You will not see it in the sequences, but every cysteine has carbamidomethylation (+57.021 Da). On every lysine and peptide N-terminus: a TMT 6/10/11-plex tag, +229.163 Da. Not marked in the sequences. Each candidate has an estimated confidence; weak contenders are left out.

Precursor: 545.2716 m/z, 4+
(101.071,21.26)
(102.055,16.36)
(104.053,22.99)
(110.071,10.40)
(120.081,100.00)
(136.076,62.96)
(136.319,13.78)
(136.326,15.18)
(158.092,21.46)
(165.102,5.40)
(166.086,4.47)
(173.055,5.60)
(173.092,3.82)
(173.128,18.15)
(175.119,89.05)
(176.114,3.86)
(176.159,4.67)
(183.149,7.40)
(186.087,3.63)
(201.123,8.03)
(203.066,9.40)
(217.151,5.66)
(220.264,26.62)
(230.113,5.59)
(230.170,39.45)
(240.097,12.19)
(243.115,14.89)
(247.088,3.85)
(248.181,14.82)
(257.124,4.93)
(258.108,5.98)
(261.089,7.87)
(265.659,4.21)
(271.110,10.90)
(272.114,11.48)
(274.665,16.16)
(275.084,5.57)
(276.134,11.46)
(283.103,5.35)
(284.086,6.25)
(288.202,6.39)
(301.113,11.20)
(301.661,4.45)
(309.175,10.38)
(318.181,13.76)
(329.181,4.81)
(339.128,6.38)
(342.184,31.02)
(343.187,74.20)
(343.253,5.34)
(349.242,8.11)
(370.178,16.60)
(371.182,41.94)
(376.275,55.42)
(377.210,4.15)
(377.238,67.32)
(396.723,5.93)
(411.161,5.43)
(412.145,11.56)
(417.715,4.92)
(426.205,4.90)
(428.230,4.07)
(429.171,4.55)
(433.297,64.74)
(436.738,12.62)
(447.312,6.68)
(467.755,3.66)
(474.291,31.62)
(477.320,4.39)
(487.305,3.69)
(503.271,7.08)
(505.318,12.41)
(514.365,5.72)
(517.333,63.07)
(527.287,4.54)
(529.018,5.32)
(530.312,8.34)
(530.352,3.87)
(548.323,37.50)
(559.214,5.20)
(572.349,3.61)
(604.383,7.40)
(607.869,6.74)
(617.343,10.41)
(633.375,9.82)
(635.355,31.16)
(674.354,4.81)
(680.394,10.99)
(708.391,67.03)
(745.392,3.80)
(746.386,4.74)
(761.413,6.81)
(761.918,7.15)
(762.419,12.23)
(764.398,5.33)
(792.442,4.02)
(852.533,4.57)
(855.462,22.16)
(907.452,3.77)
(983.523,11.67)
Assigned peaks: 101.071 = Imm-Q, 102.055 = Imm-E, 104.053 = Imm-M, 120.081 = Imm-F, 136.076 = Imm-Y, 158.092 = int. QG-CO, 173.055 = int. GD, 186.087 = int. QG, 203.066 = int. SN[+0.9840], 217.151 = y2²⁺, 230.170 = whole tag, 257.124 = int. QQ, 261.089 = int. ME, 274.665 = y3²⁺, 276.134 = int. FQ, 301.113 = int. QGD, 309.175 = y4-H2O²⁺, 318.181 = y4²⁺, 349.242 = a1, 376.275 = y1, 377.238 = b1, 429.171 = int. QQGD, 433.297 = y2, 474.291 = b2, 517.333 = a3, 530.312 = y3-H2O, 548.323 = y3, 617.343 = y4-H2O, 635.355 = y4, 680.394 = a4, 708.391 = b4, 746.386 = y5-H2O, 764.398 = y5, 855.462 = b5, 983.523 = b6
Candidate peptides:
1. FPAYFQQGDMESN[+0.9840]GK (99%)
PTMs: deamidation on N13
Elemental formula: C92[13C]8H146N20[15N]2O30S
Theoretical neutral mass: 2177.0505 Da
Share of listed intensity explained: 56%
Bonds covered: 10 of 14
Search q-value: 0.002
Protein: Glucose-6-phosphate isomerase (pgi, A0ABX6NKC6)
Location: 346-360
Taxon: Oceanidesulfovibrio marinus
Measured neutral mass: 2177.057 Da
Order not fixed by the main ion series: A3-Y4, Q7-M10

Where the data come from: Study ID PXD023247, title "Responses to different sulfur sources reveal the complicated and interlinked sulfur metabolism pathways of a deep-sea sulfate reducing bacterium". Source organism: Oceanidesulfovibrio marinus. Experimental condition: run type: fraction series; strain: CS1; material: cells. Proteins were cut into peptides with trypsin. These are HCD spectra acquired on Q Exactive Plus.